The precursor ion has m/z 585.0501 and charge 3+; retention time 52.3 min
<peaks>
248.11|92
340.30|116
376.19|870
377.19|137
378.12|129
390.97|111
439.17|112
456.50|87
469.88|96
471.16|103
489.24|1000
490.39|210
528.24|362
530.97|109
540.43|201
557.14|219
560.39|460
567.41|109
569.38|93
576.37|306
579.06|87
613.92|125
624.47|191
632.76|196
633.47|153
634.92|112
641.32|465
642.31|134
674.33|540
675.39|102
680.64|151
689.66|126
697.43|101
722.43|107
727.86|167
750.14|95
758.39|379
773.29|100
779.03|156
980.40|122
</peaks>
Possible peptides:
1. LGLK(tmt)PLEVNAIK(tmt)	high
Calculated monoisotopic mass: 1752.1279 Da
Precursor error: +0.3 ppm
Bond coverage: 7 of 11
Precursor neutral mass: 1752.128 Da
Order not shown by the fragments: L1-G2, L3-K4, P5-E7
Peak annotations:
489.24	y2
376.19	y1
674.33	y4
641.32	b4
560.39	y3
528.24	y10+++
557.14	y8++
490.39	y2 13C
540.43	b8++
632.76	b10++
377.19	y1 13C
642.31	b4 13C
689.66	b11++
980.40	b7
675.39	y4 13C
773.29	y5
579.06	prec-H2O+++

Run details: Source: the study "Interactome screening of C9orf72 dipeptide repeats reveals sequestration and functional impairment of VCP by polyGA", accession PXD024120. Species sampled: Homo sapiens. Sample conditions: strain: HEK293T; material: cells; extract: streptavidin pull-down of biotinylated proteins; mixed conditions: BioID2 alone, BioID2-polyGP, -polyGA, -polyPA, -polyGR, -polyPR, pools. The sample was digested using trypsin. Acquisition: CID on Orbitrap Fusion Lumos. Fragment tolerance: 0.5 m/z.